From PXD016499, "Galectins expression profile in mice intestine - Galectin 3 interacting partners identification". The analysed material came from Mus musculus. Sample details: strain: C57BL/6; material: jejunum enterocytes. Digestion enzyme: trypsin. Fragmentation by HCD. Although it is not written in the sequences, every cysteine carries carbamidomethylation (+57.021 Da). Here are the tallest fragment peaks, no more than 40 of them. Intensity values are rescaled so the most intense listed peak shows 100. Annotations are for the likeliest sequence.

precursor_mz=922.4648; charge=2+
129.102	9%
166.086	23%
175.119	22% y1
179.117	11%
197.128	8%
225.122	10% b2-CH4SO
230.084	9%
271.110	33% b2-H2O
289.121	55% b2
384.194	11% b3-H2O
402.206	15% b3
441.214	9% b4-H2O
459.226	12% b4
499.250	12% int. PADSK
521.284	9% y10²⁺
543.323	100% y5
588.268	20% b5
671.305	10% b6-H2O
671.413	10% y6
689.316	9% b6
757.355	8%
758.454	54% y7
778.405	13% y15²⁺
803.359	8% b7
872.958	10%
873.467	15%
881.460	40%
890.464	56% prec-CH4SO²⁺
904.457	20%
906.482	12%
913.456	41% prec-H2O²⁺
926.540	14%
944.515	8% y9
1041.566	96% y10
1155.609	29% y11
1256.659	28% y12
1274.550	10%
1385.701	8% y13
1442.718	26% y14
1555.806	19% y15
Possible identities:
- [Acetyl]-VM[Oxidation]LGETNPADSKPGTIR - 85%
PTMs: acetylation on the N-terminus and oxidation on M2; Theoretical neutral mass: 1842.9146 Da; Error: +0.3 ppm; Intensity explained: 79%; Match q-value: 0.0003; Stretches of unproven order: V1-M2, A9-D10, P13-I16